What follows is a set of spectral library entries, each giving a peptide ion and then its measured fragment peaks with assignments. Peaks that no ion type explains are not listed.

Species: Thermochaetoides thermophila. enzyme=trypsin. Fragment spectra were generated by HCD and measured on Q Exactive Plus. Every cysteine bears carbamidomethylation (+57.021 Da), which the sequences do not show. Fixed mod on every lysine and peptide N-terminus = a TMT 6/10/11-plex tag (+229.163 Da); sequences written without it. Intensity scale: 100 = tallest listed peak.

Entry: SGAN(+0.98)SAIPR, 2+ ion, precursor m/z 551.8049
112.086	4	Imm-R-NH3
158.091	5	y1-NH3
175.118	19	y1
230.170	23	cleaved tag
255.144	45	y2-NH3
272.171	26	y2
289.205	3	a1
317.201	7	b1
374.222	4	b2
385.254	2	y3
417.264	5	a3
445.258	7	b3
542.799	19	parent-H2O++
543.324	100	y5
560.286	85	b4
629.305	3	b5-H2O
640.340	7	y6-H2O
641.325	3	y6-NH3
647.318	14	b5
658.349	11	y6
690.361	7	a6
700.350	4	b6-H2O
718.355	45	b6
729.393	3	y7
786.405	10	y8
803.444	14	a7
831.439	43	b7
928.492	3	b8
Est. probability: 99%

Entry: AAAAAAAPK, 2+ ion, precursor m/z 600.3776
230.170	32	cleaved tag
273.212	9	a1
285.155	2	int. AAAA
301.206	23	b1
344.249	5	a2
372.243	24	b2
376.274	7	y1
415.285	6	a3
443.281	30	b3
473.327	100	y2
486.325	3	a4
514.318	33	b4
526.354	1	y3-H2O
544.364	27	y3
557.361	3	a5
585.355	36	b5
591.374	6	parent-H2O++
615.401	24	y4
628.396	2	a6
656.392	49	b6
686.439	24	y5
699.434	3	a7
727.429	65	b7
757.475	23	y6
828.514	17	y7
899.550	19	y8
Est. probability: 99%